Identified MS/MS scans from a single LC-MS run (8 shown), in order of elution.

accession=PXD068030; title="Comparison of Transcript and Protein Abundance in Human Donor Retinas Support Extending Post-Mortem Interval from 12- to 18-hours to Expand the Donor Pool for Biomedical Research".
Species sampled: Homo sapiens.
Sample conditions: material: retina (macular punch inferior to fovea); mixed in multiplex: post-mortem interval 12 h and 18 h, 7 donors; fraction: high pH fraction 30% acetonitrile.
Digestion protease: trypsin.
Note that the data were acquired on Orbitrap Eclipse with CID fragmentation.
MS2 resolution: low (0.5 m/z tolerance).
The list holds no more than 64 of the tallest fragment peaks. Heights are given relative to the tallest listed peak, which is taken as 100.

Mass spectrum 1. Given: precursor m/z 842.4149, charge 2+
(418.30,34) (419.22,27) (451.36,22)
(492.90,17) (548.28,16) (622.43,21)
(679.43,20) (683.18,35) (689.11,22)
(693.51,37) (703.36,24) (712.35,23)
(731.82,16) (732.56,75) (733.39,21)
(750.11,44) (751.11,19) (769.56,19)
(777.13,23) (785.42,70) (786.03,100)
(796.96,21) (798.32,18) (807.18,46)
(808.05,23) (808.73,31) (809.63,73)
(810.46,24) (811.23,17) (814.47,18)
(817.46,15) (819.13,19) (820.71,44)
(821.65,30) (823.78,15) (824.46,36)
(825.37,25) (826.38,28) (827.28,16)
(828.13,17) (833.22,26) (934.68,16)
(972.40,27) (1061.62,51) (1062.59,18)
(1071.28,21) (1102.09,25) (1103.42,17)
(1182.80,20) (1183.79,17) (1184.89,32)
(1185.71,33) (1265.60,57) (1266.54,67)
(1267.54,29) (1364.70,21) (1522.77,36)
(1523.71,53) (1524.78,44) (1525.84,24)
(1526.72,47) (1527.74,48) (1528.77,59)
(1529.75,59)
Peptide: (+304.21)-LYMYC(+57.02)TEPFR (confidence 90%)
PTMs: a TMTpro tag on the N-terminus and carbamidomethylation on C5; Share of listed intensity explained: 19%; Residues the ladder does not order: C5-T6, P8-R10
Assigned peaks: {"548.28": "y(4)", "809.63": "y(6)", "972.40": "y(7)", "1103.42": "y(8)", "1266.54": "y(9)", "418.30": "b(1)", "712.35": "b(3)", "1265.60": "b(7)", "833.22": "p-H2O(2+)", "810.46": "y(6) M+1", "1267.54": "y(9) M+1"}

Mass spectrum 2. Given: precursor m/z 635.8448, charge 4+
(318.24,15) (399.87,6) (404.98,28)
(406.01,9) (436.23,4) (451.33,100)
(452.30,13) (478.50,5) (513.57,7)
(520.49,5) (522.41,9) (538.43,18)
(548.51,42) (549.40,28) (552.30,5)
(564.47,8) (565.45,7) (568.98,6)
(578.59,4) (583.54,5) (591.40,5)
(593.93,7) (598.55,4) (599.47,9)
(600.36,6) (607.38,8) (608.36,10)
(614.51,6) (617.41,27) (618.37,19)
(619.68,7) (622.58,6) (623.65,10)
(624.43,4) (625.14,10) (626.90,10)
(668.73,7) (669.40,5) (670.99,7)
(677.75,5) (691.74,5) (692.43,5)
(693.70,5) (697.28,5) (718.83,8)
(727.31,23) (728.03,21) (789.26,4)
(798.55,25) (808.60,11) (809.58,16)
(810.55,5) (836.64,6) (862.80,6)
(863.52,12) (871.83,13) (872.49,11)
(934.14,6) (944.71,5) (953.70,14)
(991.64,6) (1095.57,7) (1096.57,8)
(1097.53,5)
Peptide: (+304.21)-GIDASDYQTVQIFYPSK(+304.21) (confidence 90%)
PTMs: a TMTpro tag on the N-terminus and a TMTpro tag on K17; Share of listed intensity explained: 33%; Residues the ladder does not order: G1-D6, Y7-F13
Assigned peaks: {"451.33": "y(1)", "538.43": "y(2)", "318.24": "y(3)(2+)", "798.55": "y(4)", "863.52": "b(6)", "871.83": "b(13)(2+)", "953.70": "b(14)(2+)", "520.49": "y(2)-H2O", "617.41": "y(3)-H2O", "452.30": "y(1) M+1"}

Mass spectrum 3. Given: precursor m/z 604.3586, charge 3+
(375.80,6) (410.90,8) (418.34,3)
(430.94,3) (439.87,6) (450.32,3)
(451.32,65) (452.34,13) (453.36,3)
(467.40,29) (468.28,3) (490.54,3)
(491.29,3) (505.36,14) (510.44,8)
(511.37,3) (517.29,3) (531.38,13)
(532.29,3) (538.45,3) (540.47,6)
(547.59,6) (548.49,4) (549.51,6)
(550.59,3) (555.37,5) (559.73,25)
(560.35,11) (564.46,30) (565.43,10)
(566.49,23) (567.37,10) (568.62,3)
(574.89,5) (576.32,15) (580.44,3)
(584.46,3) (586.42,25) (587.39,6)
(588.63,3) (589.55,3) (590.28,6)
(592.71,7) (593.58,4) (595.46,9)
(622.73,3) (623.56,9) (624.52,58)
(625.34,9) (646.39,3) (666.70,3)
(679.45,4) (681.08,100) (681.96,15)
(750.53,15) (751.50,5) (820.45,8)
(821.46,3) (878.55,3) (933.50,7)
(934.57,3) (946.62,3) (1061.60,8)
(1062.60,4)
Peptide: (+304.21)-DVTEAIQWIK(+304.21) (confidence 99%)
PTMs: a TMTpro tag on the N-terminus and a TMTpro tag on K10; Share of listed intensity explained: 55%; Residues the ladder does not order: D1-A5
Assigned peaks: {"451.32": "y(1)", "564.46": "y(2)", "750.53": "y(3)", "878.55": "y(4)", "820.45": "b(5)", "410.90": "b(5)(2+)", "933.50": "b(6)", "467.40": "b(6)(2+)", "1061.60": "b(7)", "531.38": "b(7)(2+)", "624.52": "b(8)(2+)", "681.08": "b(9)(2+)", "491.29": "a(2)", "452.34": "y(1) M+1", "565.43": "y(2) M+1", "751.50": "y(3) M+1", "821.46": "b(5) M+1", "934.57": "b(6) M+1"}

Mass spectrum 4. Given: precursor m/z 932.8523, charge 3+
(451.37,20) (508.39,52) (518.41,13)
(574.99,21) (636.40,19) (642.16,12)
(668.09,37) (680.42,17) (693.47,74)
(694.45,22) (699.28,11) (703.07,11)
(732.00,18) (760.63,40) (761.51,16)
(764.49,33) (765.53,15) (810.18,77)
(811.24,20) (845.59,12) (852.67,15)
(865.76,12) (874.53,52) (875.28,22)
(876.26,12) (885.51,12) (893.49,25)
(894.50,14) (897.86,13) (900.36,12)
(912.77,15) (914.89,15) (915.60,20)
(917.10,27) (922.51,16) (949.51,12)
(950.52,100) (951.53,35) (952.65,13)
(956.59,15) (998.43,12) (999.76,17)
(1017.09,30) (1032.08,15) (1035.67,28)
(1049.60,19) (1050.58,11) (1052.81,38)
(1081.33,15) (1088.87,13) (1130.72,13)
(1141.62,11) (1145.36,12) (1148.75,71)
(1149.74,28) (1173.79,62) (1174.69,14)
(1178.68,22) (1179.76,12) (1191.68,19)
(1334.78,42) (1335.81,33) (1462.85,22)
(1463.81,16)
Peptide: (+304.21)-TSTASGLLLWQGVEVGEAGQGK(+304.21) (confidence 99%)
PTMs: a TMTpro tag on the N-terminus and a TMTpro tag on K22; Share of listed intensity explained: 69%; Residues the ladder does not order: T1-L7, W10-Q11
Assigned peaks: {"451.37": "y(1)", "508.39": "y(2)", "636.40": "y(3)", "693.47": "y(4)", "764.49": "y(5)", "893.49": "y(6)", "950.52": "y(7)", "1049.60": "y(8)", "1178.68": "y(9)", "668.09": "y(11)(2+)", "922.51": "b(7)", "1035.67": "b(8)", "1148.75": "b(9)", "760.63": "b(12)(2+)", "810.18": "b(13)(2+)", "874.53": "b(14)(2+)", "1017.09": "b(17)(2+)", "1052.81": "b(18)(2+)", "1081.33": "b(19)(2+)", "1145.36": "b(20)(2+)", "1173.79": "b(21)(2+)", "1130.72": "b(9)-H2O", "865.76": "b(14)-H2O(2+)", "732.00": "y(12)(2+) or b(11)(2+)", "1334.78": "y(11) or b(10)", "1462.85": "y(12) or b(11)", "694.45": "y(4) M+1", "765.53": "y(5) M+1", "894.50": "y(6) M+1", "951.53": "y(7) M+1", "1050.58": "y(8) M+1", "1149.74": "b(9) M+1", "1179.76": "y(9) M+1"}

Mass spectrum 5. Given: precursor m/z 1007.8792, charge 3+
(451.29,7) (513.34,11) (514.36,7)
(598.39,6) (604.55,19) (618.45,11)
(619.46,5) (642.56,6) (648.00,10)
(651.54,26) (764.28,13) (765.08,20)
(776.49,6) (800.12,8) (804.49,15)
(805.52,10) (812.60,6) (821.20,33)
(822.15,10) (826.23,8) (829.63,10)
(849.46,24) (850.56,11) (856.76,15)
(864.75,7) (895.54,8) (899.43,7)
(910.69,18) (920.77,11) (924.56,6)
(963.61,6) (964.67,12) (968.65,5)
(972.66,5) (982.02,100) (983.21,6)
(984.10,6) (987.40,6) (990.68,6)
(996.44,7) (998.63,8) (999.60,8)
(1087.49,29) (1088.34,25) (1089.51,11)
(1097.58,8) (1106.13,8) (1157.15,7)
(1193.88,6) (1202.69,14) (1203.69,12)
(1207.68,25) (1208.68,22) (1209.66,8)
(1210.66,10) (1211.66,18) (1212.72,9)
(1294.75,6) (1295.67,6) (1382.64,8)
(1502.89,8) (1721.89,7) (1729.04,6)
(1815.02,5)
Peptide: (+304.21)-QVLALC(+57.02)VNPDLLSSPNFPDDAK(+304.21) (confidence 90%)
PTMs: a TMTpro tag on the N-terminus, carbamidomethylation on C6 and a TMTpro tag on K22; Share of listed intensity explained: 38%; Residues the ladder does not order: V2-L5, C6-N8, P9-D10, P15-N16, P18-A21
Assigned peaks: {"451.29": "y(1)", "849.46": "y(5)", "996.44": "y(6)", "1207.68": "y(8)", "604.55": "y(8)(2+)", "1294.75": "y(9)", "648.00": "y(9)(2+)", "804.49": "y(12)(2+)", "910.69": "y(14)(2+)", "1295.67": "y(21)(2+)", "829.63": "b(5)", "1202.69": "b(8)", "764.28": "b(11)(2+)", "821.20": "b(12)(2+)", "864.75": "b(13)(2+)", "1815.02": "b(14)", "1087.49": "b(17)(2+)", "972.66": "b(6)-NH3", "850.56": "y(5) M+1", "1203.69": "b(8) M+1", "1208.68": "y(8) M+1"}

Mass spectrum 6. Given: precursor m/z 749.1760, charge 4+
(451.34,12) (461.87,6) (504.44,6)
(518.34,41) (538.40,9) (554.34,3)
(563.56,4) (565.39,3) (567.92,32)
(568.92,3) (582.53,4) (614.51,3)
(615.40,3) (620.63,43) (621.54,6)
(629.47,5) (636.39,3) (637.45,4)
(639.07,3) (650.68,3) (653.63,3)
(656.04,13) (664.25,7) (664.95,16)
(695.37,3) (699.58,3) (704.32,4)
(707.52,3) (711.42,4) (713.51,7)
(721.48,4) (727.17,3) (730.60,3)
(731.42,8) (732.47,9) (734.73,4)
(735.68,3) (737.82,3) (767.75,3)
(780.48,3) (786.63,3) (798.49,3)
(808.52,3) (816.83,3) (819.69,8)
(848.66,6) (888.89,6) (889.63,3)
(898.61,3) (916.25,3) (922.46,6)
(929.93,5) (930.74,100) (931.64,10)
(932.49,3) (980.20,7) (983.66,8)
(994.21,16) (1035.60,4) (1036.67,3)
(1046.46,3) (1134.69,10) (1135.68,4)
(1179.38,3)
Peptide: (+304.21)-NEFLNLVPDIEEIRPSSVVSK(+304.21) (confidence 99%)
PTMs: a TMTpro tag on the N-terminus and a TMTpro tag on K21; Share of listed intensity explained: 56%; Residues the ladder does not order: N1-F3, P8-R14, P15-V18
Assigned peaks: {"451.34": "y(1)", "538.40": "y(2)", "637.45": "y(3)", "930.74": "y(14)(2+)", "620.63": "y(14)(3+)", "980.20": "y(15)(2+)", "695.37": "b(3)", "808.52": "b(4)", "922.46": "b(5)", "1035.60": "b(6)", "518.34": "b(6)(2+)", "1134.69": "b(7)", "567.92": "b(7)(2+)", "994.21": "b(14)(2+)", "1135.68": "b(7) M+1"}

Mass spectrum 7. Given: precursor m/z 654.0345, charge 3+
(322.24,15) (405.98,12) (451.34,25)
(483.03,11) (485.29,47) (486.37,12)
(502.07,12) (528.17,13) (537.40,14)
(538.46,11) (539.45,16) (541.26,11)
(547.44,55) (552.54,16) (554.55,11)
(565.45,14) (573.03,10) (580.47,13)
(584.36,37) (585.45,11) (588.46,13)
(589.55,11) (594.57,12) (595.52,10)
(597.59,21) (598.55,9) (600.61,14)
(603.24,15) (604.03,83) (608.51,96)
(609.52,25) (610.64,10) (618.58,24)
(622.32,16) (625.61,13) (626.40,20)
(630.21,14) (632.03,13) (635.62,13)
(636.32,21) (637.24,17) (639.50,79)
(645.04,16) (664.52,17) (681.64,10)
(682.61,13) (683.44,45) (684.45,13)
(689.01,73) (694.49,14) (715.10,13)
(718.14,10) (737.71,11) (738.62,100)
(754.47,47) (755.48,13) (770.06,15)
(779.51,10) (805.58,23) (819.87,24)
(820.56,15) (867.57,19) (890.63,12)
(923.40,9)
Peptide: (+304.21)-LFVDGQEIAVVYFR (confidence 99%)
PTMs: a TMTpro tag on the N-terminus; Share of listed intensity explained: 49%; Residues the ladder does not order: L1-F2, G5-E7, F13-R14
Assigned peaks: {"322.24": "y(2)", "485.29": "y(3)", "584.36": "y(4)", "683.44": "y(5)", "754.47": "y(6)", "867.57": "y(7)", "565.45": "b(2)", "664.52": "b(3)", "779.51": "b(4)", "604.03": "b(8)(2+)", "639.50": "b(9)(2+)", "689.01": "b(10)(2+)", "738.62": "b(11)(2+)", "537.40": "a(2)", "547.44": "b(7)(2+) or b(2)-H2O", "486.37": "y(3) M+1", "585.45": "y(4) M+1", "684.45": "y(5) M+1", "755.48": "y(6) M+1"}

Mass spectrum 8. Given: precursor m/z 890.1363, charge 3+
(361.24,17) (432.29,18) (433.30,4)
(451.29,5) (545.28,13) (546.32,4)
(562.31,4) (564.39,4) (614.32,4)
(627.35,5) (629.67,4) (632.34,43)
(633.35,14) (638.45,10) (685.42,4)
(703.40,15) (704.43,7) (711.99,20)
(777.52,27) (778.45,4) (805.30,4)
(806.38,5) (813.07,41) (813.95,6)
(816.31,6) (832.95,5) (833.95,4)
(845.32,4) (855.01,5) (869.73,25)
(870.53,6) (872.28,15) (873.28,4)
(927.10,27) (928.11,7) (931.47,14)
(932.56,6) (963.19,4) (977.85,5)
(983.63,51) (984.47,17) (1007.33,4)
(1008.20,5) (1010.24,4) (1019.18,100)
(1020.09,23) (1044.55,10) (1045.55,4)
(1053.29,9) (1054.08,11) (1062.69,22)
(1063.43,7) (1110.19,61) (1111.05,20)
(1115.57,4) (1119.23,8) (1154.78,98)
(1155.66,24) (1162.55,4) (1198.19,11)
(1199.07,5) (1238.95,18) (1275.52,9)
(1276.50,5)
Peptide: (+304.21)-QESGNNEVIFMALDLASLASVR (confidence 99%)
PTMs: a TMTpro tag on the N-terminus; Share of listed intensity explained: 74%; Residues the ladder does not order: Q1-E2, S3-E7, V21-R22
Assigned peaks: {"361.24": "y(3)", "432.29": "y(4)", "545.28": "y(5)", "632.34": "y(6)", "703.40": "y(7)", "931.47": "y(9)", "1044.55": "y(10)", "1115.57": "y(11)", "1054.08": "y(20)(2+)", "562.31": "b(2)", "1063.43": "b(7)", "1162.55": "b(8)", "1275.52": "b(9)", "638.45": "b(9)(2+)", "711.99": "b(10)(2+)", "777.52": "b(11)(2+)", "813.07": "b(12)(2+)", "869.73": "b(13)(2+)", "927.10": "b(14)(2+)", "983.63": "b(15)(2+)", "1019.18": "b(16)(2+)", "1062.69": "b(17)(2+)", "1154.78": "b(19)(2+)", "1198.19": "b(20)(2+)", "614.32": "y(6)-H2O", "685.42": "y(7)-H2O", "1110.19": "b(18)-H2O(2+)", "546.32": "y(5) M+1", "633.35": "y(6) M+1", "704.43": "y(7) M+1", "932.56": "y(9) M+1", "1276.50": "b(9) M+1"}